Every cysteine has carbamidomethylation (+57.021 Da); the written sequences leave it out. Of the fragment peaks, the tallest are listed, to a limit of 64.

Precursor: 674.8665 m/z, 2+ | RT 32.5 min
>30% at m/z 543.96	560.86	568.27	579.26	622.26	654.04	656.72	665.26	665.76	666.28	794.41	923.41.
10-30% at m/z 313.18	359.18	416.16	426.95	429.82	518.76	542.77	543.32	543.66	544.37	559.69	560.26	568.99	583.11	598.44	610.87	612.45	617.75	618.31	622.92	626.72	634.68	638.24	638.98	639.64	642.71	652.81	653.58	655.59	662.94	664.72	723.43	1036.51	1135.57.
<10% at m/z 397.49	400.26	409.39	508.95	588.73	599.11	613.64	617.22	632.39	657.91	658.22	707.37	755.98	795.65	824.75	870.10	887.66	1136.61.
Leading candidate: NVVLESKYGSPR (0.99)
Modifications: none; Formula: C59H97N17O19; Monoisotopic mass: 1347.7147 Da; Precursor mass error: +2.8 ppm; Explained intensity: 26%; Bonds covered: 8 of 11; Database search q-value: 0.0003
Labelled peaks: b3 = 313.18, y3 = 359.18, y4 = 416.16, y9++ = 518.76, y10++ = 568.27, y5 = 579.26, prec-H2O++ = 665.76, y6 = 707.37, y7 = 794.41, y8 = 923.41, y9 = 1036.51, y10 = 1135.57, y10 iso1 = 1136.61

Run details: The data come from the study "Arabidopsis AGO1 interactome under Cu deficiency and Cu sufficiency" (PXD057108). Sample organism: Arabidopsis thaliana. Sample conditions: strain: Col-0; material: seedlings; time: 12 days growth; extract: Strep-Tactin affinity purification of TST-AGO1 complexes. Protein digestion was performed with trypsin. MS/MS on Orbitrap Fusion, fragmentation by CID. The fragment scans are low resolution (about ±0.5 m/z).